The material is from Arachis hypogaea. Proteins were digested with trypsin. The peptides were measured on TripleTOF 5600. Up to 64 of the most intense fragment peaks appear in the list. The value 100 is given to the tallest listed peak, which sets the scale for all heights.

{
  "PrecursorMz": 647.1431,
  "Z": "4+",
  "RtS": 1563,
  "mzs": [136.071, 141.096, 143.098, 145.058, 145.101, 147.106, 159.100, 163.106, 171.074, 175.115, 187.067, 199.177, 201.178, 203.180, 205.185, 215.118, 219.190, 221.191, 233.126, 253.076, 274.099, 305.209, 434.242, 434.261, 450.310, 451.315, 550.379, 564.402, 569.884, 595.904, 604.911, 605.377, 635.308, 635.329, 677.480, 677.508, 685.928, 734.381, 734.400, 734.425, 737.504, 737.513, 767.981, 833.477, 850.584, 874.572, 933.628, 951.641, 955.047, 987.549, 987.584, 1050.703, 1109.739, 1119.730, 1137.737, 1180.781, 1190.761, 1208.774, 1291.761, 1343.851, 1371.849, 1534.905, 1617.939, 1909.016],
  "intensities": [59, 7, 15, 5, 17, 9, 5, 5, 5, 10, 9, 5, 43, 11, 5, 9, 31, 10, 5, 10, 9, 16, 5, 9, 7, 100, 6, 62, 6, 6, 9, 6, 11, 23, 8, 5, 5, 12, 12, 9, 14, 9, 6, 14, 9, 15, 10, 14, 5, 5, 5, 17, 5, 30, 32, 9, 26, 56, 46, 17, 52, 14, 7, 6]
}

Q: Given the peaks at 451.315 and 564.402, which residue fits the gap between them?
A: A difference of 113.087 is observed; it matches leucine or isoleucine (L/I), residue mass 113.084.

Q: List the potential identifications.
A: {"[iTRAQ8plex]-K[iTRAQ8plex]LTVSAYYTSGEIIK[iTRAQ8plex]": 0.99}

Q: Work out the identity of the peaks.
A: SGE internal 274.099, cleaved tag 305.209, y1 451.315, y2 564.402, y3 677.480, b1 737.513, b2 850.584, b3-H2O 933.628, b3 951.641, b12^2+ 955.047, b4 1050.703, a5 1109.739, b5-H2O 1119.730, b5 1137.737, a6 1180.781, b6-H2O 1190.761, b6 1208.774, a7 1343.851, b7 1371.849, b8 1534.905, b9-H2O 1617.939, b12 1909.016